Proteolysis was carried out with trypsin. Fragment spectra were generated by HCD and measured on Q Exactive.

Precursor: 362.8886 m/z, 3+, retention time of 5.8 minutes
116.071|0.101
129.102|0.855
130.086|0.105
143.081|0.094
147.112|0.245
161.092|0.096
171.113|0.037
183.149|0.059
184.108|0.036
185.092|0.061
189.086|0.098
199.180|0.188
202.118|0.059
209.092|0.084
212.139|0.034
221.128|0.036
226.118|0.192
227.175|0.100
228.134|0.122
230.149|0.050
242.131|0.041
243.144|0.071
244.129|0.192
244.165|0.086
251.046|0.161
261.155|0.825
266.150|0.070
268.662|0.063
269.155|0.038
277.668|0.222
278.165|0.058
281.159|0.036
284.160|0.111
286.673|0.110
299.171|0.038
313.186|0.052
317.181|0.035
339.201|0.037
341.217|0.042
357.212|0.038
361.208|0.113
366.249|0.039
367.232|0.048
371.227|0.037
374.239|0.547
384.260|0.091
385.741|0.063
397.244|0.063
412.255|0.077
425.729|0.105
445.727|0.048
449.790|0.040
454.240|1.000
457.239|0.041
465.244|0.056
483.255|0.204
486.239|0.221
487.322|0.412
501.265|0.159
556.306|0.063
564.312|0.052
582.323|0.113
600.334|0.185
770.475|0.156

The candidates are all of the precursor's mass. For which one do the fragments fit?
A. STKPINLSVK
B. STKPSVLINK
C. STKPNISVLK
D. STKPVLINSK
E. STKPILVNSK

B

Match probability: 0.99
Explained peaks:
147.11 → y1
261.16 → y2
374.24 → y3
487.32 → y4
244.17 → y4^2+
770.48 → y7
385.74 → y7^2+
449.79 → y8^2+
189.09 → b2
317.18 → b3
501.27 → b5
600.33 → b6
357.21 → b7^2+
129.10 → y1-H2O
130.09 → y1-NH3
243.14 → y2-H2O
244.13 → y2-NH3
299.17 → b3-H2O
483.26 → b5-H2O
242.13 → b5-H2O^2+
582.32 → b6-H2O
161.09 → a2
185.09 → int. PS
199.18 → int. LI-CO
212.14 → int. TK-H2O
227.18 → int. LI
228.13 → int. IN
230.15 → int. TK
266.15 → int. PSV-H2O
284.16 → int. PSV
313.19 → int. KPS
341.22 → int. LIN
397.24 → int. PSVL
412.26 → int. KPSV